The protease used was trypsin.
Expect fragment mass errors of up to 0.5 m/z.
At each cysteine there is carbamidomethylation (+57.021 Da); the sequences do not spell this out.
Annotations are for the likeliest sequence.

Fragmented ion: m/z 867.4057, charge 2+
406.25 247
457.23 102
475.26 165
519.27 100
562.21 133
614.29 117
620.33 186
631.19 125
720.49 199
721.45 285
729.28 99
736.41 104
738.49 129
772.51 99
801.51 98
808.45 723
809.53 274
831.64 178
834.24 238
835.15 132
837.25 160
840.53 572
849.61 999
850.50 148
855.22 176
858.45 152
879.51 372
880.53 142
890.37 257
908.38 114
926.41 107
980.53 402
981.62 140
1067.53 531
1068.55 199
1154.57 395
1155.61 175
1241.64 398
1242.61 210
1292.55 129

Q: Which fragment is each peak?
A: 406.25 (y4), 519.27 (y5 +L), 620.33 (y6 +T), 721.45 (y7 +T), 808.45 (y8 +S), 879.51 (y9 +A), 980.53 (y10 +T), 1067.53 (y11 +S), 1154.57 (y12 +S), 1241.64 (y13 +S), 738.49 (y15++ +SF), 855.22 (b8), 926.41 (b9 +A), 475.26 (b4-H2O), 562.21 (b5-H2O), 736.41 (b7-H2O), 837.25 (b8-H2O), 908.38 (b9-H2O), 858.45 (p-H2O++), 809.53 (y8 isotope), 880.53 (y9 isotope), 981.62 (y10 isotope), 1068.55 (y11 isotope), 1155.61 (y12 isotope), 1242.61 (y13 isotope)

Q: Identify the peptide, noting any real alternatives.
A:
1) EESFSSSTASTTLSTAK (prob. 0.99)

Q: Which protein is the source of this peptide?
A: FMRFamide receptor (CGI_10019164, K1Q537), residues 353 to 369; it is shared, with other genes numbering 3.

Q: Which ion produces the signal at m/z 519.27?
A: The annotation at m/z 519.27 is y5, which stands for the last 5 residues (LSTAK), charge 1+.